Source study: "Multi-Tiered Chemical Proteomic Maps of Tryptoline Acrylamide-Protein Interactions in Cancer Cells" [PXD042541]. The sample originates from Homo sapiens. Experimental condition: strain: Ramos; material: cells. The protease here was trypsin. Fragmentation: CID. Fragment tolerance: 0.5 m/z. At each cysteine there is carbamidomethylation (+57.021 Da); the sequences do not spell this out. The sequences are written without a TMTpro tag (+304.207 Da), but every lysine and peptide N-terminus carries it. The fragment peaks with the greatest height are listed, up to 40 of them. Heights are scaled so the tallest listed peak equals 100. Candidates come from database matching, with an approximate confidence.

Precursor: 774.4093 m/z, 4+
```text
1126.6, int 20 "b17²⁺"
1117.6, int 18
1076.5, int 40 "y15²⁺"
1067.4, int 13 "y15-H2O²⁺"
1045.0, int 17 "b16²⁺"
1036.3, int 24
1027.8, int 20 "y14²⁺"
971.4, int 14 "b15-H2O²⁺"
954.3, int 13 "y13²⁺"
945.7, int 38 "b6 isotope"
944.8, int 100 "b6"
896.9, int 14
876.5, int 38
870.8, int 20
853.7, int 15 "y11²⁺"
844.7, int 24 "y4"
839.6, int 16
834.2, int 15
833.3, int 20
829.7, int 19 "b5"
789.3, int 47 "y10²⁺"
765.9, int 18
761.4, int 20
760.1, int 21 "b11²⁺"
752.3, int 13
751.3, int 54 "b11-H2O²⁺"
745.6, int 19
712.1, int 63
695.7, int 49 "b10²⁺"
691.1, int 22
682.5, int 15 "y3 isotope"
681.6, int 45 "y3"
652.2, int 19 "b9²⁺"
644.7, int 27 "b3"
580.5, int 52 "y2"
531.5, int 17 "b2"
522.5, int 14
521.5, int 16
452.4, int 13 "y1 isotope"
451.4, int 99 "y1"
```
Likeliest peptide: LLINADPFNSEPETLEYYTEK, confident, 99%
Modifications: only the fixed ones | Elemental formula: C129[13C]14H218N26[15N]4O45 | Cleavages seen: 14 of 20 | Protein: Diacylglycerol kinase delta (DGKD, Q16760) | Protein's organism: Homo sapiens | Precursor neutral mass: 3093.608 Da